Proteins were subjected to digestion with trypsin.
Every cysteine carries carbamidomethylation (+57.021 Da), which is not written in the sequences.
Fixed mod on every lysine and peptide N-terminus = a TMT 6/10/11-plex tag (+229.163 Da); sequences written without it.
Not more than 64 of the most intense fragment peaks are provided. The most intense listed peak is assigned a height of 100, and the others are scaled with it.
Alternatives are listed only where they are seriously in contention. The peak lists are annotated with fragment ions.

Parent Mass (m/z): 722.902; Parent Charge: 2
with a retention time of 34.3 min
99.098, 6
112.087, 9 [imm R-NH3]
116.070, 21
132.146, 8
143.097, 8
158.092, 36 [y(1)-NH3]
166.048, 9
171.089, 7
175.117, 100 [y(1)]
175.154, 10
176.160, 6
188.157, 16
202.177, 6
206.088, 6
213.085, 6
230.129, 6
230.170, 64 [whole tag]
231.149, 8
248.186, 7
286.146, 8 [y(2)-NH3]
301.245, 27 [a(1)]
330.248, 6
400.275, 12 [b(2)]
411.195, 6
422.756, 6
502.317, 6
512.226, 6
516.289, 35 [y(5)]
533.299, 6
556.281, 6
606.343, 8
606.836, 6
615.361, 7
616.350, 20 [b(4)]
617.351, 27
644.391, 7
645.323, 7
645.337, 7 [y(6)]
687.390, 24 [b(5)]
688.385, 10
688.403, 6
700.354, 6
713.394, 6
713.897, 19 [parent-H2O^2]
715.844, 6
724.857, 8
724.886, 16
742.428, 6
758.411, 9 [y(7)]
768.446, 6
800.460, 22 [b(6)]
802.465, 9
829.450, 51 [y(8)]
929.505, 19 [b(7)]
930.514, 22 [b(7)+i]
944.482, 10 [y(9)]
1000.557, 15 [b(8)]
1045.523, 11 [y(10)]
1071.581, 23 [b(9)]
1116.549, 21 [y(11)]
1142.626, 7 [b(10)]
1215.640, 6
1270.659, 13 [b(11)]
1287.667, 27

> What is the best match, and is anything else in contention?
1. VATDALEAAAQR (confidence 0.99)

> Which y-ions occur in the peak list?
y1, y5, y6, y7, y8, y9, y10 and y11.

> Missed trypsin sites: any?
None were missed.

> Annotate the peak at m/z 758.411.
m/z 758.411 represents y(7), namely the last 7 residues (LEAAAQR), charge 1+.